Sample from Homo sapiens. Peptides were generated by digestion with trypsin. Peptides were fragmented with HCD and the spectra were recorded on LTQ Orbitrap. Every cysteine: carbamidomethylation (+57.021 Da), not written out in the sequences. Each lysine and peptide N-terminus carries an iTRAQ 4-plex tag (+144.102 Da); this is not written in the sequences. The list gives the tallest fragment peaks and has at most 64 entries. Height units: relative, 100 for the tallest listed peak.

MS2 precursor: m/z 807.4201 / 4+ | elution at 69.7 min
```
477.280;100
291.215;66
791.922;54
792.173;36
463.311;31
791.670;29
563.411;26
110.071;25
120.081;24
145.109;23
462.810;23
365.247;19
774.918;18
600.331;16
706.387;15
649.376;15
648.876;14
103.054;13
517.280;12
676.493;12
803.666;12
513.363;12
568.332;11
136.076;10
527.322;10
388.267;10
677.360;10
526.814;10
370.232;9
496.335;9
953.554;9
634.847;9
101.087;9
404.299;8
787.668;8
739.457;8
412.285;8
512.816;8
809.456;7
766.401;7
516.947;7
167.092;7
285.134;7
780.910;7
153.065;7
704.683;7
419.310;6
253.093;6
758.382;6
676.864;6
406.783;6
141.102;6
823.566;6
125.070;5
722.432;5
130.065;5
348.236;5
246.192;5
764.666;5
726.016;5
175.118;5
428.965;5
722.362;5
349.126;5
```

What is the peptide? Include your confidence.
LVRPEVDVM(ox)CTAFHDNEETFLKK (confident, 99%)

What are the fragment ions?
b7++	477.280
y1	291.215
y2	563.411
H immonium	110.071
F immonium	120.081
tag ion	145.109
y5++	462.810
y10++	774.918
b9++	600.331
y9++	706.387
y8++ isotope	649.376
y8++	648.876
y10+++ isotope	517.280
y3	676.493
b3	513.363
b8++	526.814
b5++	370.232
b3-NH3	496.335
b7	953.554
b5	739.457
y4++	412.285
y10+++	516.947
int FH	285.134
int HD	253.093
y4	823.566
b5-NH3	722.432
b11-NH3++	722.362

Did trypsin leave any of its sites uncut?
Yes: after K22 (1 in all).

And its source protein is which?
Albumin (ALB, P02768), residues 139 to 161.

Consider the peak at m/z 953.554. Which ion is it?
The identity of the m/z 953.554 peak is b7: the first 7 residues (LVRPEVD), charge 1+.

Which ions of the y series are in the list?
y1, y2, y3, y4, y5, y8, y9 and y10.